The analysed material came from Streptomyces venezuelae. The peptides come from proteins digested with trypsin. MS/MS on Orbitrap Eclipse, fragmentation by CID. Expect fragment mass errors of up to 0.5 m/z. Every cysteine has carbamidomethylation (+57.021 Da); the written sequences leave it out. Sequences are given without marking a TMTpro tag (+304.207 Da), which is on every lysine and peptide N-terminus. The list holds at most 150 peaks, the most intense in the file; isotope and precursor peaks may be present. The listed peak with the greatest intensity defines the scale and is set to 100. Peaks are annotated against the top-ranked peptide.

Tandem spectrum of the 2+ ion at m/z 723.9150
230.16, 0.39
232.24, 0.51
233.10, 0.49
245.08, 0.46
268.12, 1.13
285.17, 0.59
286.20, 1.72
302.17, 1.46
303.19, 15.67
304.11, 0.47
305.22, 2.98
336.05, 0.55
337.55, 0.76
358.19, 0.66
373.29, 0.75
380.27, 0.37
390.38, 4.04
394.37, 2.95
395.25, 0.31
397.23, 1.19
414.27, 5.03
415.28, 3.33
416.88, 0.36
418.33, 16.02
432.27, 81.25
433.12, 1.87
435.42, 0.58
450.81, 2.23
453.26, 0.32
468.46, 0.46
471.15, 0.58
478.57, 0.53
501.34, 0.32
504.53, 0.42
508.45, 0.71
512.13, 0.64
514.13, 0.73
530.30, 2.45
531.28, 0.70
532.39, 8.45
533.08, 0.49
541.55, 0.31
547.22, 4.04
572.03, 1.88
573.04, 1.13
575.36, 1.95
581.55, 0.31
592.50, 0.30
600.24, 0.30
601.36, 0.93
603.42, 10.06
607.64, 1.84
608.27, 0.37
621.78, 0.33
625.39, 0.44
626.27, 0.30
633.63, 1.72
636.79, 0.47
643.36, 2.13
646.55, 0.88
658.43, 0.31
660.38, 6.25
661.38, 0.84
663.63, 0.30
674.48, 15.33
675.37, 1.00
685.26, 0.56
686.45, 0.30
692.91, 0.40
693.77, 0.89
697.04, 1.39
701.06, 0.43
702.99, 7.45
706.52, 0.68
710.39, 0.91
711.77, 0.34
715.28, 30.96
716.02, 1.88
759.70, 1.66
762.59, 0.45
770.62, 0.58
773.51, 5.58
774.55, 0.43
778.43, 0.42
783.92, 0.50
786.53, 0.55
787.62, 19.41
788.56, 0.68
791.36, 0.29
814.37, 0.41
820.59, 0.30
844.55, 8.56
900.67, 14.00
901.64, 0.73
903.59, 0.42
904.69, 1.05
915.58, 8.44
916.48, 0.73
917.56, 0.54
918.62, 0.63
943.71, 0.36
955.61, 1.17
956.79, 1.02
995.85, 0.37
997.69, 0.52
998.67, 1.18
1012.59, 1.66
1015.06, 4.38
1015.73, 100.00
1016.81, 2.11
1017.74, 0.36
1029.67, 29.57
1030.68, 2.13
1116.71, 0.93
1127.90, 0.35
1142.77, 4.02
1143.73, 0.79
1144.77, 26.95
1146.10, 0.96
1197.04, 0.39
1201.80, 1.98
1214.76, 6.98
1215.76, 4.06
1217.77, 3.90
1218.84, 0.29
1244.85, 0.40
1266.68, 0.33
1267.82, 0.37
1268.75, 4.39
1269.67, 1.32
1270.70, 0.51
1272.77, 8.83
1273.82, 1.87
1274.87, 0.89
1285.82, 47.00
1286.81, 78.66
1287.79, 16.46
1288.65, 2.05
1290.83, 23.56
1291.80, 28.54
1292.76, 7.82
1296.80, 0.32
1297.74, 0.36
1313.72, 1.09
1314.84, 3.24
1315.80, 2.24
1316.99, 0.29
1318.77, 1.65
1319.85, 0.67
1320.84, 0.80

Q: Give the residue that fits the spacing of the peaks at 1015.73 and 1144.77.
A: The spacing of 129.04 matches glutamate (E), whose residue mass is 129.04.

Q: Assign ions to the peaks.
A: 1015.73 = b7; 432.27 = y4; 715.28 = precursor-18(2+); 1029.67 = y10; 1144.77 = b8; 787.62 = b5; 418.33 = b1; 303.19 = y3; 674.48 = b4; 900.67 = b6; 603.42 = b3; 1272.77 = b10; 844.55 = y8; 532.39 = b2; 915.58 = y9; 660.38 = y6; 773.51 = y7; 414.27 = y4-18; 390.38 = a1; 547.22 = y5; 530.30 = y5-17; 1030.68 = y10+i; 643.36 = y6-17; 1016.81 = b7+i; 433.12 = y4+i; 1273.82 = b10+i; 675.37 = b4+i; 661.38 = y6+i; 901.64 = b6+i; 916.48 = y9+i; 531.28 = y5-17+i; 788.56 = b5+i; 774.55 = y7+i

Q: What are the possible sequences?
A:
1. LNAAILDEGAR: high, 99%

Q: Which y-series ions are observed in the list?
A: y3, y4, y5, y6, y7, y8, y9 and y10.

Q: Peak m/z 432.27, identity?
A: The signal at m/z 432.27 corresponds to y4, namely the last 4 residues (EGAR), charge 1+.

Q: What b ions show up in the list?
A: b1, b2, b3, b4, b5, b6, b7, b8 and b10.

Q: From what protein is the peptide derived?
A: PAS domain S-box protein (DEJ46_10565, A0A5P2ARI9), residues 759 to 769 (not unique: other genes encoding it, 4).